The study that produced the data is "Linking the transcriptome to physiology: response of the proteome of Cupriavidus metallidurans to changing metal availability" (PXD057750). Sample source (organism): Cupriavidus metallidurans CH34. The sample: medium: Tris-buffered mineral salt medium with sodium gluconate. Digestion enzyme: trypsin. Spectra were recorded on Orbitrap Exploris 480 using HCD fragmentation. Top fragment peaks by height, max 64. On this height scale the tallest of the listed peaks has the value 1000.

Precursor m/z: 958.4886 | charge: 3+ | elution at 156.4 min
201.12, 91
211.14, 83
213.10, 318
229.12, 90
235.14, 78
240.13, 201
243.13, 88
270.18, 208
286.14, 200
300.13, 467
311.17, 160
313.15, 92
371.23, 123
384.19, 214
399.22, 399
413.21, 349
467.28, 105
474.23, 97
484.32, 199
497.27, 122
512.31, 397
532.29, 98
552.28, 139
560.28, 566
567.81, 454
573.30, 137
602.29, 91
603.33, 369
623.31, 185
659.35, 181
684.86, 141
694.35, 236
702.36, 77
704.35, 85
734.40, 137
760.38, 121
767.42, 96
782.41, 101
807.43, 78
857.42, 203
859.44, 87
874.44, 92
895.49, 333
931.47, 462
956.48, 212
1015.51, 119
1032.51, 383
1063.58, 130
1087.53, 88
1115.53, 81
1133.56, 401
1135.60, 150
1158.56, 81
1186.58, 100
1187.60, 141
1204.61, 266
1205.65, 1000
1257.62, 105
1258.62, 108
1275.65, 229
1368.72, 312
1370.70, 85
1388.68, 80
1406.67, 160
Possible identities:
1) LGVELPSAGAPAAAYVMAATTGNTVFLSGH, confident, 99%
PTMs: none
Formula: C128H201N33O40S
Theoretical neutral mass: 2872.4429 Da
Mass error: +0.4 ppm
Matched intensity: 71%
Protein: Endoribonuclease L-PSP (Protein synthesis inhibitor) (Rmet_2512, Q1LKD7)
Location: 10-39
Organism: Cupriavidus metallidurans
Precursor neutral mass: 2872.444 Da
Stretches of unproven order: L1-V3, P6-A8, G9-A10, P11-A12, G29-H30
Fragment annotation:
b14	1205.65
y5	560.28
y3	300.13
y9	931.47
y11	1133.56
b4	399.22
b5	512.31
y10	1032.51
y4	413.21
b10	895.49
y2	213.10
b15	1368.72
y12	1204.61
y13	1275.65
internal-PSAGA	384.19
b3	270.18
y8-NH3	857.42
internal-APA	240.13
internal-GVE	286.14
y6	659.35
internal-APAA	311.17
y14	1406.67
internal-PAAAYV	573.30
b12	1063.58
a4	371.23
y7	760.38
y13-NH3	1258.62
y13-H2O	1257.62
y12-H2O	1186.58
internal-PAAAY	474.23
b8	767.42
internal-PSAG	313.15
y8	874.44
internal-TV	201.12
internal-VE	229.12
internal-EL	243.13
internal-LP	211.14
y11-H2O	1115.53
y14-H2O	1388.68